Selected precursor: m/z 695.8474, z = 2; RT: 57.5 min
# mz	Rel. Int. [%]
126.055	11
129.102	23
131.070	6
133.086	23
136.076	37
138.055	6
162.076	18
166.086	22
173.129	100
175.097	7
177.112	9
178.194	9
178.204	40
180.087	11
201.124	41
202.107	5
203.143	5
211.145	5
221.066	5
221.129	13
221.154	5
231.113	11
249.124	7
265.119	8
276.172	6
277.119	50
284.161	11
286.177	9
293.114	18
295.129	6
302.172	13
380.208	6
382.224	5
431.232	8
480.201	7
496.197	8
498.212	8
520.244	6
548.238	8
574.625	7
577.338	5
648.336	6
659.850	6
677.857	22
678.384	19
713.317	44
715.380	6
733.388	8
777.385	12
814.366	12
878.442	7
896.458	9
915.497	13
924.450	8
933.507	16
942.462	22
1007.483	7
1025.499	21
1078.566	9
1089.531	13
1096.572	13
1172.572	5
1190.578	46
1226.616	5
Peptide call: SITFKTPGTYEF
How sure: confident
Other candidates: none found
Theoretical neutral mass: 1389.6816 Da; Share of listed intensity explained: 62%; Bond coverage: 8 of 11; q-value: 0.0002; Stretches of unproven order: S1-I2, P7-T9
Assignments:
136.076: immonium Y
166.086: y1
173.129: a2
201.124: b2
221.129: int(TF-CO)
231.113: int(TF-H2O)
249.124: int(TF)
265.119: int(TY)
276.172: int(FK)
277.119: y2-H2O
284.161: b3-H2O
293.114: int(YE)
295.129: y2
302.172: b3
431.232: b4-H2O
548.238: int(PGTYE)
577.338: b5
678.384: b6
713.317: y6
814.366: y7
915.497: b9-H2O
924.450: y8-H2O
933.507: b9
942.462: y8
1078.566: b10-H2O
1089.531: y9
1096.572: b10
1172.572: y10-H2O
1190.578: y10

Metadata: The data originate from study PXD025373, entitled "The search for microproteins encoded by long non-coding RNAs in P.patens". This one is from Physcomitrium patens. Recorded for this sample: material: gametophore; extract: endogenous peptides. The peptides under study were measured in the absence of a protease digestion step. Recorded with HCD fragmentation (instrument: Q Exactive HF).